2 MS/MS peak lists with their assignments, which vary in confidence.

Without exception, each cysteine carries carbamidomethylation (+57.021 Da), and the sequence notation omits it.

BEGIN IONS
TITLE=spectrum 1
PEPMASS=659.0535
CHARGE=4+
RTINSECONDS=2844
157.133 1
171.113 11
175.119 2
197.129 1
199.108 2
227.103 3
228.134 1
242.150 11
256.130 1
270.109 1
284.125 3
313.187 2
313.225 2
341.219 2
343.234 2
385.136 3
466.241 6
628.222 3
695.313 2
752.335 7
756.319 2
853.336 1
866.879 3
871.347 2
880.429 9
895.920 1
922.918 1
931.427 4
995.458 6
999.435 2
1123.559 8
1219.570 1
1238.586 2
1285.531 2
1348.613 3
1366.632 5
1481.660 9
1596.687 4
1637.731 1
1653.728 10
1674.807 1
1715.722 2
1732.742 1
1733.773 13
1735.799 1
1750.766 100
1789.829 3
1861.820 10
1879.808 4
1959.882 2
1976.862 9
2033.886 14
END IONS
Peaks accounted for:
175.12,y1
466.24,y3
695.31,y5
752.34,y6
880.43,y7
995.46,y8
1123.56,y9
1238.59,y10
1366.63,y11
1481.66,y12
1596.69,y13
1653.73,y14
1750.77,y15
1879.81,y16
1976.86,y17
2033.89,y18
171.11,b2
242.15,b3
341.22,b4
1348.61,y11-H2O
1732.74,y15-H2O
866.88,y15-H2O++
1861.82,y16-H2O
313.23,a4
199.11,internal PE-CO
227.10,internal PE
228.13,internal VAG
270.11,internal PGD
284.13,internal GPE
385.14,internal PGDD
628.22,internal PGDDQD
Best candidate: AVAVAGMGPEPGDDQDKDKGNDYQR
Chance of being right: 75%
Neutral mass: 2632.185 Da

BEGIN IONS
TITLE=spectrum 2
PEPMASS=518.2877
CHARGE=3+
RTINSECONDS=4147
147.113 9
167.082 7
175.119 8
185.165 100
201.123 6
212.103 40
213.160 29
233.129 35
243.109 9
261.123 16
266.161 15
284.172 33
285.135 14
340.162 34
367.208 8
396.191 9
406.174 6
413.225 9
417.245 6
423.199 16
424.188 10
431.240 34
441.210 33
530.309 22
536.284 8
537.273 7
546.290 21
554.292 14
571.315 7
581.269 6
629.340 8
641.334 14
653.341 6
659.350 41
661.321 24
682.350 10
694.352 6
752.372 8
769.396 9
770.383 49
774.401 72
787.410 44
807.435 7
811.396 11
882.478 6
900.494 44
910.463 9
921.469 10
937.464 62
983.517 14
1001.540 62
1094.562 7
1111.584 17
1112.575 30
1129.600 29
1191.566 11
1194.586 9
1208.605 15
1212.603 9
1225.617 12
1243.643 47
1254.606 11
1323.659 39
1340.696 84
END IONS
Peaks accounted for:
147.11,y1
284.17,y2
431.24,y3
530.31,y4
659.35,y5
787.41,y6
900.49,y7
1001.54,y8
1129.60,y9
1243.64,y10
1340.70,y11
213.16,b2
266.16,y2-H2O
769.40,y6-H2O
770.38,y6-NH3
882.48,y7-H2O
1111.58,y9-H2O
1112.58,y9-NH3
1323.66,y11-NH3
185.17,a2
212.10,internal PN
243.11,internal NQ
285.14,internal FH
340.16,internal PNQ
441.21,internal PNQT
554.29,internal PNQTL
682.35,internal PNQTLQ
Best candidate: IVPNQTLQEVFHK
Chance of being right: 75%
Neutral mass: 1551.841 Da

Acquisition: Experimental condition: organism: Cuerna striata; material: spermatostyles (pooled from several males); extract: SDS-PAGE gel slice, in-gel tryptic digest; fraction: gel slice 3. Digested with trypsin. Tandem mass spectra were obtained on Orbitrap Fusion Lumos.